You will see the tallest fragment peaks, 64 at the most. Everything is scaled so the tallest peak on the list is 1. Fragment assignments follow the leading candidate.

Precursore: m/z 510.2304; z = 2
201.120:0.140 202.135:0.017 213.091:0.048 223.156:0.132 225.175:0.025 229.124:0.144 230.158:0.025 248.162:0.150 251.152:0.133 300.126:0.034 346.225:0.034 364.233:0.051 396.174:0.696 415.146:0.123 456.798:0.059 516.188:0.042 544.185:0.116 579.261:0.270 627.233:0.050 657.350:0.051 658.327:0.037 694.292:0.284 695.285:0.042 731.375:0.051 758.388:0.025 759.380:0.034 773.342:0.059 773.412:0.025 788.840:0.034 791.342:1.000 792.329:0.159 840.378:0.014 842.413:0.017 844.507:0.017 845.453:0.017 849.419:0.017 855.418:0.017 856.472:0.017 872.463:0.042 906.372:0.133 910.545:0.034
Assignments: 248.162 [y2]; 579.261 [y5]; 694.292 [y6]; 791.342 [y7]; 396.174 [y7^2]; 906.372 [y8]; 773.342 [y7-H2O]; 201.120 [a2]; 415.146 [int DPDS]
Suggested sequence: LDPDSDETK (very strong)
Molecular formula: C41H66N10O20 | Error: +0.7 ppm | Precursor neutral mass: 1018.446 Da | Residues whose order the peaks leave open: S5-E7, T8-K9

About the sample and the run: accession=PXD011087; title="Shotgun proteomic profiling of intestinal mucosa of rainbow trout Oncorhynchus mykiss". The sample was taken from Oncorhynchus mykiss. Experimental condition: material: posterior intestinal mucosa; treatment: Yersinia ruckeri biotype 2 (A7959-11) bath exposure; time: 3 days post exposure; extract: FASP tryptic digest. The proteins had been digested by trypsin. The mass spectrometer used for acquisition was TripleTOF 5600.